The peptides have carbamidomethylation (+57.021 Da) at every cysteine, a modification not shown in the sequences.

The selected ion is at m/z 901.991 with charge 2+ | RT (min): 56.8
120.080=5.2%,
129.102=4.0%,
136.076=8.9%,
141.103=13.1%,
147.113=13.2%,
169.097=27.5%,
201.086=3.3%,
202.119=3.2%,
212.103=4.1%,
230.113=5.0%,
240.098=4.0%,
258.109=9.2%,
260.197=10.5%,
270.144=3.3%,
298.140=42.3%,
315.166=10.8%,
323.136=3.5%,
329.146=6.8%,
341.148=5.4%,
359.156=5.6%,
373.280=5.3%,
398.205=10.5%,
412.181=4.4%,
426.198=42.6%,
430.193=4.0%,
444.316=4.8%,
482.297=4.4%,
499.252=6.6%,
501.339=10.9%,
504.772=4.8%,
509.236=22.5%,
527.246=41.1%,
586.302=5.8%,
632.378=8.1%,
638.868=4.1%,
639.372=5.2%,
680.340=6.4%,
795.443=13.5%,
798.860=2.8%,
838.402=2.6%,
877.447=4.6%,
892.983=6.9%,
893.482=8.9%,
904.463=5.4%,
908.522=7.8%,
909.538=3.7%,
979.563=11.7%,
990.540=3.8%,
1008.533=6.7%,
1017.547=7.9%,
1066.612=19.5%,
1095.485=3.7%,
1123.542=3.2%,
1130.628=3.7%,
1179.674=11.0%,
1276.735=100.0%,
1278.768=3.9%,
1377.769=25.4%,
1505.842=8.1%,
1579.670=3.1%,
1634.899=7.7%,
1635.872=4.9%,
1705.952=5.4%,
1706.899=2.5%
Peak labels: y_1 at 147.113 | y_2 at 260.197 | y_3 at 373.280 | y_4 at 444.316 | y_5 at 501.339 | y_6 at 632.378 | y_7 at 795.443 | y_8 at 908.522 | y_9 at 979.563 | y_10 at 1066.612 | y_11 at 1179.674 | y_12 at 1276.735 | y_12^2 at 638.868 | y_13 at 1377.769 | y_14 at 1505.842 | y_15 at 1634.899 | b_2 at 169.097 | b_3 at 298.140 | b_4 at 426.198 | b_5 at 527.246 | b_10 at 1008.533 | y_1-18 at 129.102 | b_5-18 at 509.236 | b_9-18 at 877.447 | a_2 at 141.103 | a_3 at 270.144 | a_4 at 398.205 | a_5 at 499.252 | parent-18^2 at 892.983 | parent-17^2 at 893.482 | int. AE at 201.086 | int. QT-28 at 202.119 | int. QT-18 at 212.103 | int. QT at 230.113 | int. EQ-18 at 240.098 | int. EQ at 258.109 | int. AEQ at 329.146 | int. EQT-18 at 341.148 | int. EQT at 359.156 | int. AEQT at 430.193 | int. PLSAL at 482.297 | imm(Y) at 136.076 | y_12^2 isotope at 639.372
Best candidate: PAEQTPLSALYMGALIK 99%
Modifications: none; Elemental formula: C82H135N19O24S; Calculated monoisotopic mass: 1801.9648 Da; Share of listed intensity explained: 85%; Bond coverage: 15 of 16; Protein match: Retinal dehydrogenase 2 (ALDH1A2, O94788); Residues: 211-227; Residues whose order the peaks leave open: P1-A2

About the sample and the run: The sample analysed here came from Homo sapiens. The protease here was trypsin. Acquired with HCD fragmentation.